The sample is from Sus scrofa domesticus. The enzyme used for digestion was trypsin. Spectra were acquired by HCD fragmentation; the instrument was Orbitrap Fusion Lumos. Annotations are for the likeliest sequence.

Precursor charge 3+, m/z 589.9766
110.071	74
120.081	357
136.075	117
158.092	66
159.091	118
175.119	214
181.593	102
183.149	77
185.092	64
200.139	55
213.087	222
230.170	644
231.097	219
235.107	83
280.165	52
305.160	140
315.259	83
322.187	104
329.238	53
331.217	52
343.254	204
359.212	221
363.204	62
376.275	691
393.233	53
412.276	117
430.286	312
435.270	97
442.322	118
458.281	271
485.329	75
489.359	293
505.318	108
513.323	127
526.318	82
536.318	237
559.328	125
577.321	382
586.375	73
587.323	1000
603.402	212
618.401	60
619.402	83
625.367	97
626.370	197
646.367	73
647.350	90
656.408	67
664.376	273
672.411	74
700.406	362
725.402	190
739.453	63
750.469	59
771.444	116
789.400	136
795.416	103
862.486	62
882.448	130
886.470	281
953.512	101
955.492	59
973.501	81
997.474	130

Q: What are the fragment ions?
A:
  587.323 b3
  230.170 intact tag
  700.406 b4
  120.081 immonium F
  430.286 a2
  886.470 b6
  664.376 y5
  458.281 b2
  536.318 y4
  359.212 b1
  175.119 y1
  305.160 y2-NH3
  882.448 y7
  997.474 y8
  559.328 a3
  771.444 b5
  322.187 y2
  795.416 y6
  435.270 y3
  647.350 y5-NH3
  973.501 b7
  672.411 a4
  646.367 y5-H2O
  158.092 y1-NH3
  955.492 b7-H2O
  331.217 a1

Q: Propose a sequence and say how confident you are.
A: [+229.1629]-EVELADSMQTLFR (confident)

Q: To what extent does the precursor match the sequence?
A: m/z calculated: 589.9765. Resulting error: +0.2 ppm.